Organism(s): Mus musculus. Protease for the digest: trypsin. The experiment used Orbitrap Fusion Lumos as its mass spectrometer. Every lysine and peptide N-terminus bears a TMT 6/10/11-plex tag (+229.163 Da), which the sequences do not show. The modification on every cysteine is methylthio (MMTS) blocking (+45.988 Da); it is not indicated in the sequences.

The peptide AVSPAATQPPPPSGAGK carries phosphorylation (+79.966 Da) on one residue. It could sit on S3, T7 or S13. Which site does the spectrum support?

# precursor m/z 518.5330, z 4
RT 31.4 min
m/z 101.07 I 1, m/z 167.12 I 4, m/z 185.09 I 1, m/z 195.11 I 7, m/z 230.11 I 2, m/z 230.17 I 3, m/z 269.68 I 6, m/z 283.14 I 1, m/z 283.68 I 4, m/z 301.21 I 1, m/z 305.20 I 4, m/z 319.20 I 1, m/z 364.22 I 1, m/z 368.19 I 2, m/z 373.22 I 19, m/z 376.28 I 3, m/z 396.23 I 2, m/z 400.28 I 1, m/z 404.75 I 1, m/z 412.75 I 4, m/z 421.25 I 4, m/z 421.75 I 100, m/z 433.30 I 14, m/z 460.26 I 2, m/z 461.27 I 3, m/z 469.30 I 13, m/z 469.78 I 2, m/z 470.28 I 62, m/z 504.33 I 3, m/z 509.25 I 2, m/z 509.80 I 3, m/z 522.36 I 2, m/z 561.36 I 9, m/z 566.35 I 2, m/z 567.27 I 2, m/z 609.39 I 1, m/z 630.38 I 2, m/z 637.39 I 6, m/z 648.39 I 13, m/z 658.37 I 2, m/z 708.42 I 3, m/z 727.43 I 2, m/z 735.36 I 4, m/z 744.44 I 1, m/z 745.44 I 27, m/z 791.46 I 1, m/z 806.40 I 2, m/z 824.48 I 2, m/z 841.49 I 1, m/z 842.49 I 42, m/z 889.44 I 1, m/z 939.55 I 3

With the modification on S3 there is a fit to b3 at 567.27 and b6 at 806.40; with it on T7 there is not. The signal assigned to y7(2+) at 421.75, y8(2+) at 470.28 and y7 at 842.49 is compatible with S3 and not with S13. The location is S3: AVS(ph)PAATQPPPPSGAGK.

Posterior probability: 0.99
Explained peaks: immonium Q (101.07); internal-PP-CO (167.12); internal-PS (185.09); internal-PP (195.11); internal-TQ (230.11); tag ion (230.17); b1 (301.21); y6-H2O(2+) (364.22); y6(2+) (373.22); y1 (376.28); b2 (400.28); y7-H2O(2+) (412.75); y7(2+) (421.75); y2 (433.30); y8-H2O(2+) (461.27); b3-H3PO4 (469.30); y8(2+) (470.28); y3 (504.33); y9-H2O(2+) (509.80); y4 (561.36); b4-H3PO4 (566.35); b3 (567.27); y5-H2O (630.38); b5-H3PO4 (637.39); y5 (648.39); b6-H3PO4 (708.42); y6-H2O (727.43); b5 (735.36); y6 (745.44); b6 (806.40); y7-H2O (824.48); y7 (842.49); b7-H2O (889.44); y8 (939.55)